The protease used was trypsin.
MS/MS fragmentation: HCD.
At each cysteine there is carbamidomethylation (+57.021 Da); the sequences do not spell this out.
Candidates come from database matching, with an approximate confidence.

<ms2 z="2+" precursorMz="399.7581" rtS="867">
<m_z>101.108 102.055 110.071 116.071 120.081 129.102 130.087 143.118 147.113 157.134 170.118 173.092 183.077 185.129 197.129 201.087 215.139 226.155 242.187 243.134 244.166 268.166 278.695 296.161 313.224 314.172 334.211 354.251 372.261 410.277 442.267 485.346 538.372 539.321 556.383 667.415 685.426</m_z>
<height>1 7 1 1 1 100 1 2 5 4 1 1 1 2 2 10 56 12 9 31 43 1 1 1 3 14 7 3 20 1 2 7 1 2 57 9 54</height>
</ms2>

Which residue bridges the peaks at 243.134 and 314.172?
The residue matching the gap of 71.038 is alanine (A), residue mass 71.037.

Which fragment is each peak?
101.108 Imm-K
102.055 Imm-E
129.102 y1-H2O
130.087 y1-NH3
147.113 y1
157.134 int AI-CO
173.092 int EA-CO
183.077 int EA-H2O
185.129 int AI
201.087 int EA
215.139 a2
226.155 y2-H2O
242.187 int IK
243.134 b2
244.166 y2
278.695 y5²⁺
296.161 b3-H2O
313.224 int AIK
314.172 b3
334.211 y6-H2O²⁺
354.251 y3-H2O
372.261 y3
410.277 int AIKP
442.267 int EAIK
485.346 y4
556.383 y5
667.415 y6-H2O
685.426 y6

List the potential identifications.
* IEAIKPK	0.99